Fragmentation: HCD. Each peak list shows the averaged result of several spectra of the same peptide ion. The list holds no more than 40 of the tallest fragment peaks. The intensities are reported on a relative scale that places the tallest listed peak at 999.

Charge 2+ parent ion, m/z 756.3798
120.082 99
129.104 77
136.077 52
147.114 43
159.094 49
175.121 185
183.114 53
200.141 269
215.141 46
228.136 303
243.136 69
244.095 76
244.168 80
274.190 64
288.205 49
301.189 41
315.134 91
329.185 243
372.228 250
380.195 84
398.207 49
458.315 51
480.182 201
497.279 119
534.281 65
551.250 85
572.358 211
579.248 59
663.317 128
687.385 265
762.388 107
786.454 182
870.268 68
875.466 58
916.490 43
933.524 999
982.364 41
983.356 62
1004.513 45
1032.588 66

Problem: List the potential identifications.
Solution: NLTC(triox)VFVDNGLLR (0.99)

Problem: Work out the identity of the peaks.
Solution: {"y1 +R": 175.121, "y2 +L": 288.205, "y4 +GL": 458.315, "y5 +N": 572.358, "y6 +D": 687.385, "y7 +V": 786.454, "y8 +F": 933.524, "y9 +V": 1032.588, "b2 +NL": 228.136, "b3 +T": 329.185, "b4 +C(triox)": 480.182, "b5 +V": 579.248, "y8-NH3": 916.490, "a2": 200.141, "a3": 301.189, "a5": 551.250, "int. LT": 215.141, "F immonium": 120.082}